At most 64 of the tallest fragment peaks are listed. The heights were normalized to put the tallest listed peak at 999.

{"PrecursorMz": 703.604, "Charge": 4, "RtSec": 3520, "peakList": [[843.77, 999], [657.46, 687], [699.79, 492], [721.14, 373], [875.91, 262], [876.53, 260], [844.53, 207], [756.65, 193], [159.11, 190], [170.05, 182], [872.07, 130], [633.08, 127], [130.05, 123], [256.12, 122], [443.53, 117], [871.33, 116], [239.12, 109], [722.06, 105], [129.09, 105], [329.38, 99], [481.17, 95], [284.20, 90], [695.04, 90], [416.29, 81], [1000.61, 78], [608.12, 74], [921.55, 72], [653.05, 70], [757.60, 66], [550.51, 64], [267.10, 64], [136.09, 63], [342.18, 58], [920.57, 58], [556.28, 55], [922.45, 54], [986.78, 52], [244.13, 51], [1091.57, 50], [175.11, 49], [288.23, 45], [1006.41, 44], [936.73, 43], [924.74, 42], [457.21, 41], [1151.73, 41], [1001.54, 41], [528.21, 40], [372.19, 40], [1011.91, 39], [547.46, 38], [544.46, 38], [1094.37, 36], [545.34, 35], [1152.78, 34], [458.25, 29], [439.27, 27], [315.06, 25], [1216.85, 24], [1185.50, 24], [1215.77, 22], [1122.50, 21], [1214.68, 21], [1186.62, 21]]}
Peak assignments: 175.11 y1 +R | 288.23 y2 +L | 416.29 y3 +K | 544.46 y4 +K | 657.46 y5 +L | 329.38 y5++ | 443.53 y7++ +LD | 1000.61 y8 +D | 550.51 y9++ +V | 1214.68 y10 +D | 721.14 y12++ +PE | 481.17 y12+++ | 756.65 y13++ +A | 871.33 y15++ +TE | 1151.73 y20++ | 843.77 y22+++ +PE | 875.91 y23+++ +P | 284.20 b2 +WP | 256.12 a2 | 159.11 immonium W | 1001.54 y8 13C
Candidates:
1) WPPEDDVCKTEAPEDVDLDLKKLR (99%)
Modifications: none
Chemical formula: C123H195N31O42S
Share of listed intensity explained: 53%
Bonds covered: 15 of 23
From protein: LIM domain and actin-binding protein 1 (Lima1, Q9ERG0)
Taxon: Mus musculus
Precursor neutral mass: 2810.387 Da
Order not shown by the fragments: P3-E4, D5-K9, T10-E11, P13-E14, L18-D19

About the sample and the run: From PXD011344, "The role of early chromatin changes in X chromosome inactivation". The sample is from Mus musculus. Conditions of this sample: strain: TX1072 female embryonic stem cell line or derived clone; material: embryonic stem cell nuclear extract; extract: anti-FLAG immunoprecipitation, on-bead digest. For digestion, trypsin was used. Mass spectrometer: Orbitrap Fusion. Fragmentation method: HCD. Fragment tolerance: 0.5 m/z.